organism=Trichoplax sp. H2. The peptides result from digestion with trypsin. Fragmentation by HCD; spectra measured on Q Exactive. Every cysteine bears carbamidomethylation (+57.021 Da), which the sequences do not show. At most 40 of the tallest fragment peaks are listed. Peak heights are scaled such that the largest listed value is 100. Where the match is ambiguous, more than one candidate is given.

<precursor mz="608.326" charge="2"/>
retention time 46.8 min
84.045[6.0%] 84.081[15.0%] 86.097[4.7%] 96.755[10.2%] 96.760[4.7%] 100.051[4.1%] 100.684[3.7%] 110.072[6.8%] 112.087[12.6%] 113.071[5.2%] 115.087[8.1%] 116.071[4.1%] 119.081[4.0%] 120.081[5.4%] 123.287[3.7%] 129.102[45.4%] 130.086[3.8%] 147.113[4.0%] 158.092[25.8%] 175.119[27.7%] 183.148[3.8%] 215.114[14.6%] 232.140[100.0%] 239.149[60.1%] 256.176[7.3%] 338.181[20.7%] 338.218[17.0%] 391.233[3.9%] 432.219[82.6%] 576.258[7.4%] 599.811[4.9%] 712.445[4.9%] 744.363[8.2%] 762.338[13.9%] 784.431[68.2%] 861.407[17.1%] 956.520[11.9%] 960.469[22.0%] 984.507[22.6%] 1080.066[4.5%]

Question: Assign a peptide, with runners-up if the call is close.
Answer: VRVVNTDAEGR
Estimated probability: 0.99
Other contenders: none close

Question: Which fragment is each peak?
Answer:
84.05,Imm-E-H2O
112.09,Imm-R-NH3
158.09,y1-NH3
175.12,y1
215.11,y2-NH3
232.14,y2
239.15,b2-NH3
256.18,b2
338.22,b3-NH3
432.22,y4
599.81,p-NH3²⁺
762.34,y7
784.43,b7
861.41,y8
956.52,a9
960.47,y9
984.51,b9

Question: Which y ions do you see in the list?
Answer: y1, y2, y4, y7, y8 and y9.